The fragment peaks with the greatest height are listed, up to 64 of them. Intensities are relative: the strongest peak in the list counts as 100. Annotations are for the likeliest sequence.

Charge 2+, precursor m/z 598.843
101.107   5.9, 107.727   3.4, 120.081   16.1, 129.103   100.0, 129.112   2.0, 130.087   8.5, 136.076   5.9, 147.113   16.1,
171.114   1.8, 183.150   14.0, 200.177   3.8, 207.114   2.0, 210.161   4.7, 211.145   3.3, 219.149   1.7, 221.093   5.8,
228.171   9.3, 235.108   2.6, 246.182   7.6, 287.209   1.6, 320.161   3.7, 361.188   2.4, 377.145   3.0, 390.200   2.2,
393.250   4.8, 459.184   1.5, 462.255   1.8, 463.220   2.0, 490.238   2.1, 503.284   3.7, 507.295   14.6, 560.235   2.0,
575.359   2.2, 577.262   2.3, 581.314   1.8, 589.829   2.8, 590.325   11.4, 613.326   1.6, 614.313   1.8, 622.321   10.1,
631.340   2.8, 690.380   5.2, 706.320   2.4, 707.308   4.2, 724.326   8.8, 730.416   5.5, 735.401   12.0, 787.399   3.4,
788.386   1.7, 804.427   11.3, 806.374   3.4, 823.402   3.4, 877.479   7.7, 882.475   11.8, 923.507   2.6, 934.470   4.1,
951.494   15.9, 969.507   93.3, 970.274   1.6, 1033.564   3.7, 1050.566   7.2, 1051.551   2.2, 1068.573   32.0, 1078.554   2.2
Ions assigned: 147.113: y1 +K; 246.182: y2 +V; 393.250: y3 +F; 507.295: y4 +N; 622.321: y5 +D; 735.401: y6 +I; 882.475: y7 +F; 969.507: y8 +S; 1068.573: y9 +V; 228.171: b2 +KV; 575.359: b5 +SFI; 690.380: b6 +D; 804.427: b7 +N; 951.494: b8 +F; 1050.566: b9 +V; 129.103: y1-H2O; 130.087: y1-NH3; 1051.551: y9-NH3; 210.161: b2-H2O; 211.145: b2-NH3; 787.399: b7-NH3; 934.470: b8-NH3; 101.107: a1; 200.177: a2; 287.209: a3; 923.507: a8; 589.829: precursor-H2O²⁺; 590.325: precursor-NH3²⁺; 207.114: int(SF-CO); 235.108: int(SF); 361.188: int(NFV); 377.145: int(DNF); 463.220: int(SFID); 120.081: F immonium
Best candidate: KVSFIDNFVK, probability 99%
Chemical formula: C57H89N13O15 | Theoretical neutral mass: 1195.6601 Da | Share of listed intensity explained: 80% | Cleavages seen: 9 of 9 | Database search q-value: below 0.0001 | Protein match: peptidylprolyl isomerase (slyD, Q6LZQ2) | Protein positions: 213-222 | Species: Methanococcus maripaludis | Precursor neutral mass: 1195.671 Da | Order taken from the database: none

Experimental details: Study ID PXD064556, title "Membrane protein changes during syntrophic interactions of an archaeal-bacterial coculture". The study covers Nitratidesulfovibrio vulgaris str. Hildenborough and Methanococcus maripaludis S2. Experimental condition: treatment: monoculture; material: whole cells; medium: CCMA medium, anaerobic, 37 °C; time: stationary phase. Proteolysis was carried out with trypsin. Run on Orbitrap Exploris 480, fragmented with HCD.